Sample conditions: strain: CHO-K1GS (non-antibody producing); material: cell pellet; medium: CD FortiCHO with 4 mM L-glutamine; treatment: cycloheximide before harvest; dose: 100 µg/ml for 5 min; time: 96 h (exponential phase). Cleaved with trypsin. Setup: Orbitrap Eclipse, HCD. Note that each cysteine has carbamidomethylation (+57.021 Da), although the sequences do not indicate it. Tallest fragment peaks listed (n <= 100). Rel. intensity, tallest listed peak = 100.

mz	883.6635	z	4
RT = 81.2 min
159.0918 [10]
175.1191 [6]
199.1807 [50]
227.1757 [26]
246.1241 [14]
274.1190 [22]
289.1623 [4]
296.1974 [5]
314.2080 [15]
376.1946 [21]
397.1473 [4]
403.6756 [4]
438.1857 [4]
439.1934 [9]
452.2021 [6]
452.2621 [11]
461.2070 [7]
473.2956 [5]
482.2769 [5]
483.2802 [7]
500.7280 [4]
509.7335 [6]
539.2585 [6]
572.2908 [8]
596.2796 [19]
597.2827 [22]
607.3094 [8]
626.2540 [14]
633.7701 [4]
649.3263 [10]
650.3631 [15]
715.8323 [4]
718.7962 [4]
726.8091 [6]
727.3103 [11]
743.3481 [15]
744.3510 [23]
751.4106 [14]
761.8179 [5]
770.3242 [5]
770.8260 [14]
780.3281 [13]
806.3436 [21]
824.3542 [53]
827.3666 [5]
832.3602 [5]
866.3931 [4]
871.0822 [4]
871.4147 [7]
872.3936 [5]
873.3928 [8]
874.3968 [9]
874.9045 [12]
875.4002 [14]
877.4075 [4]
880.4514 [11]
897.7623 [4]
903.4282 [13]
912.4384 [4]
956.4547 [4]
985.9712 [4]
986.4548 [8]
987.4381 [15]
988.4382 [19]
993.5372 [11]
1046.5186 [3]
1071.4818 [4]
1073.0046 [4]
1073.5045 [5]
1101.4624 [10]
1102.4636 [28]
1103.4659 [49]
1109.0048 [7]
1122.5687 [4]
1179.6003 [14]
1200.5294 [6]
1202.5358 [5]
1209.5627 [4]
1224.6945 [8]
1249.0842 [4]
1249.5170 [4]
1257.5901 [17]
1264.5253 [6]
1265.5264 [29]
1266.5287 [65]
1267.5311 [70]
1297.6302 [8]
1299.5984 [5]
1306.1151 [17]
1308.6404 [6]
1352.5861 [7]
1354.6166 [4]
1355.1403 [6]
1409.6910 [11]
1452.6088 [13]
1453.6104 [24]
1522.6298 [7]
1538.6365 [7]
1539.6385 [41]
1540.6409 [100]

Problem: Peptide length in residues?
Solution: Residue count: 33.

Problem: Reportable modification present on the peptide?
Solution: No modifications to list.

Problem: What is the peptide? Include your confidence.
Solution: TQGSHDPTPPPSLDMFADEVTEGELETPTPAHK
Est. probability: 0.99

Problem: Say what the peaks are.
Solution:
internal-GSHD	397.15
b8-H2O²⁺	403.68
b9-H2O²⁺	452.20
y4	452.26
b9²⁺	461.21
b10-H2O²⁺	500.73
b10²⁺	509.73
internal-PPPSLD	607.31
b6	626.25
y6	650.36
b14²⁺	715.83
y7	751.41
b8-H2O	806.34
b8	824.35
y24³⁺	871.08
y24³⁺ iso1	871.41
y8	880.45
y25³⁺	903.43
y17²⁺	912.44
y18²⁺	985.97
y9	993.54
y20²⁺	1109.00
y11	1179.60
b12	1202.54
y23-NH3²⁺	1249.08
y23²⁺	1257.59
y24²⁺	1306.12
y12	1308.64
y13	1409.69
Likely co-fragmented peptide: LISWYDNEFGYSNR, charge 2, m/z 882.41; its peaks: y1 175.12, b2 227.18, y2 289.16, b3 314.21, y3 376.19, y4 539.26, y5 596.28, y6 743.35, y7 872.39, y9 1101.46, y10 1264.53